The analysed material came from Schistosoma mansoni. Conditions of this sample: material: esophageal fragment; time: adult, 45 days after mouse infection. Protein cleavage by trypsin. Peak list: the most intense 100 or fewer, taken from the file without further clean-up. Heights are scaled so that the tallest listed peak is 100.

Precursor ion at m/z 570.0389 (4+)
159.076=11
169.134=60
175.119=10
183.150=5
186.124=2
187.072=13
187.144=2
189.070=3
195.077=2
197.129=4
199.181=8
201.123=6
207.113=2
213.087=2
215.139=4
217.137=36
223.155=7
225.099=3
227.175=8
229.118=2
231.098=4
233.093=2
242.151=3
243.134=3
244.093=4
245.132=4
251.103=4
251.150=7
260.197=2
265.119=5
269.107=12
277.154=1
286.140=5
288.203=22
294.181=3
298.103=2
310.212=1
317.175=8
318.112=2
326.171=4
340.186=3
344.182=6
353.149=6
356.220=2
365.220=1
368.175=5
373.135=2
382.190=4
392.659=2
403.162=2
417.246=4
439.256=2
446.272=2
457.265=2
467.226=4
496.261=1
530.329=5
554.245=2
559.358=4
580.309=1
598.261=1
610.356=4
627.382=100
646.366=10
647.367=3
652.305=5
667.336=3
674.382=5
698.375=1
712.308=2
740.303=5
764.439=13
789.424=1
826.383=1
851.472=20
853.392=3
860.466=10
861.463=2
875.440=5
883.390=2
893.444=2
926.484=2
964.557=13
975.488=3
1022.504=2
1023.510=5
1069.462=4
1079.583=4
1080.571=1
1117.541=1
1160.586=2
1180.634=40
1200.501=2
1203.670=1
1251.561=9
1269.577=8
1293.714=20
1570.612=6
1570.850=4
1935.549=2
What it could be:
  IMGEGEVMHITDISHPLELR, secure
Mods: none
Precursor mass error: -1.2 ppm
Share of listed intensity explained: 59%
Cleavages seen: 12 of 19
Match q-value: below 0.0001
Order not fixed by the main ion series: I1-M2, G3-H9
Peak annotations: internal GE-CO at 159.076, y1 at 175.119, internal GE at 187.072, internal IT-CO at 187.144, internal MG at 189.070, internal IT-H2O at 197.129, internal IS at 201.123, internal IT at 215.139, a2 at 217.137, internal HI-CO at 223.155, internal SH at 225.099, internal EV at 229.118, internal LE at 243.134, internal GEG at 244.093, b2 at 245.132, internal HI at 251.150, internal MH at 269.107, internal GEV at 286.140, y2 at 288.203, internal MGE at 318.112, internal PLE at 340.186, internal LEL at 356.220, internal VMH at 368.175, internal GEGE at 373.135, internal MHI at 382.190, y3 at 417.246, internal HITD at 467.226, y4 at 530.329, y5-NH3 at 610.356, y5 at 627.382, y6 at 764.439, y7 at 851.472, y8 at 964.557, y9 at 1079.583, y10 at 1180.634, y11 at 1293.714